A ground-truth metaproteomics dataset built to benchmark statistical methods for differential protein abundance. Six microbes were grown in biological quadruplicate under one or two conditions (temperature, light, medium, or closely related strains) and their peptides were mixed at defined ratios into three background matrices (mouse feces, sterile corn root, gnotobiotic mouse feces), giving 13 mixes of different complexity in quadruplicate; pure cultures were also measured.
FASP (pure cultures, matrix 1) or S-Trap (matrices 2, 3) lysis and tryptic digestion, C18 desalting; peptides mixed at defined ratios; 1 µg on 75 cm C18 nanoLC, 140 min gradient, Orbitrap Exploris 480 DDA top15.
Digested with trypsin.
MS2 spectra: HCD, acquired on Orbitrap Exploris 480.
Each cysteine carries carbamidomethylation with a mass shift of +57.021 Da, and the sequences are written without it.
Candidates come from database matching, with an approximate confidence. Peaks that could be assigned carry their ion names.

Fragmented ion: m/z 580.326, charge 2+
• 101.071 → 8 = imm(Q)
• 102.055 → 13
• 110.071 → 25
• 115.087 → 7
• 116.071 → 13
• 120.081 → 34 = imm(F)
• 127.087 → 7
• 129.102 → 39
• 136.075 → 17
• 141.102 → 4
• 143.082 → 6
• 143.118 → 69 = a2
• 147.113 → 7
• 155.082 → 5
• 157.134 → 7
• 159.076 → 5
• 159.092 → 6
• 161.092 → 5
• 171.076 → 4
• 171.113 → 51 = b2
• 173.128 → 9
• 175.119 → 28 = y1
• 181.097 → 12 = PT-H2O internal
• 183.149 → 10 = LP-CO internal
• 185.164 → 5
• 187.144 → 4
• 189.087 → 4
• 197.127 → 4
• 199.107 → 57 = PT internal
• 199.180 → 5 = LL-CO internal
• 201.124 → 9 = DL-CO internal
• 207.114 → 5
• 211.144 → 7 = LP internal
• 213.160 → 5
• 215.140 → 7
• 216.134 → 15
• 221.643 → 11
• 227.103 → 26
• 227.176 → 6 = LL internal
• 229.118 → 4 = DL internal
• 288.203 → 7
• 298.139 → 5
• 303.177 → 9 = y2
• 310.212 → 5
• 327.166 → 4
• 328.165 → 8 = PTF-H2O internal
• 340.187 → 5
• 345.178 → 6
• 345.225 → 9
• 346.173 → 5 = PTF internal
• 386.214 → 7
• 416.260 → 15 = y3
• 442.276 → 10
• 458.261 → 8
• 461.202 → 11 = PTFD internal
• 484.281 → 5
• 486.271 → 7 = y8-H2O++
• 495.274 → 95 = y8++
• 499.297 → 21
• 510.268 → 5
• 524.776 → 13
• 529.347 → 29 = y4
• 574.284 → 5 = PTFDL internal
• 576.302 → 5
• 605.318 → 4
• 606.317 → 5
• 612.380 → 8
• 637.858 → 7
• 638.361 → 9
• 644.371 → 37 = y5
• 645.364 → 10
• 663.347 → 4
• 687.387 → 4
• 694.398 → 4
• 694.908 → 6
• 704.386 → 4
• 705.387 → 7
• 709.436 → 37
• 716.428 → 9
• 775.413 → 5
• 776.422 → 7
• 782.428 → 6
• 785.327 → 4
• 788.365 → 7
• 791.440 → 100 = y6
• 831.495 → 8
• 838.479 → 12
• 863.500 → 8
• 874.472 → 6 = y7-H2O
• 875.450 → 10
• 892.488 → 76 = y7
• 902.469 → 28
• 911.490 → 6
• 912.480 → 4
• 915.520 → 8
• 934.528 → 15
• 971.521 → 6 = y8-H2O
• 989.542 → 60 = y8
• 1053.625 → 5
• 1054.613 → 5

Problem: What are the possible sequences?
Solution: GLPTFDLLQR
Confidence: 0.99
Looks chimeric with: LTLKNPDEHIILPEIISKEPLGPAVR, 5+, precursor 579.34. Ions: b2 215.140, y3 345.225, y4 442.276, y5 499.297, y6 612.380, y7 709.436, y8 838.479